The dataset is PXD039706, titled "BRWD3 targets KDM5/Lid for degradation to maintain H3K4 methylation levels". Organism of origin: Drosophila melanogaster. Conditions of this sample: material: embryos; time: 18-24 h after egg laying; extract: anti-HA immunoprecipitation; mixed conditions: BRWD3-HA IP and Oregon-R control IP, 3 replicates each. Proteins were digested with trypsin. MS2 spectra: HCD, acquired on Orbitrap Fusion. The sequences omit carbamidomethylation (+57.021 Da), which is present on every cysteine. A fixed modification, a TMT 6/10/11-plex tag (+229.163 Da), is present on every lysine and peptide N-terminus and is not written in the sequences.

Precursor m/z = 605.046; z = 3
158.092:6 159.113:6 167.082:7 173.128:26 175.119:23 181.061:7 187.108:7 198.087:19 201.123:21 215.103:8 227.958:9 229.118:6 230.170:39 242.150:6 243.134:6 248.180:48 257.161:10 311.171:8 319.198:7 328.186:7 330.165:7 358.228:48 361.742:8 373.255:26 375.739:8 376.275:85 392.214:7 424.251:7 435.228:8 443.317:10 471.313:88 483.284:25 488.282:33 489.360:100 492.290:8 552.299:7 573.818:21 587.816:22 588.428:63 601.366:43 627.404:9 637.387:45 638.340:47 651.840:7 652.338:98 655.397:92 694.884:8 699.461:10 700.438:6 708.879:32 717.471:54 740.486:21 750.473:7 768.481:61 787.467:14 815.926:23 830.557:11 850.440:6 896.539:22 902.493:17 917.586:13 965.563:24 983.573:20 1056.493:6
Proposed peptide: QLPSLQSLEVLK (almost certain, 99%)
Modifications: only the fixed ones
Monoisotopic mass: 1812.1126 Da
From protein: Protein flightless-1 (fliI, Q24020)
Protein positions: 189-200
Measured neutral mass: 1812.116 Da
What each peak is:
mz,ion
376.275,y1+
489.360,y2+
588.428,y3+
717.471,y4+
830.557,y5+
917.586,y6+
358.228,b1+
471.313,b2+
655.397,b4+
768.481,b5+
896.539,b6+
983.573,b7+
699.461,y4-H2O+
700.438,y4-NH3+
637.387,b4-H2O+
750.473,b5-H2O+
965.563,b7-H2O+
443.317,a2+
627.404,a4+
740.486,a5+
173.128,int SL-CO
201.123,int SL
229.118,int EV
242.150,int LQ
243.134,int LE
330.165,int SLE
230.170,cleaved tag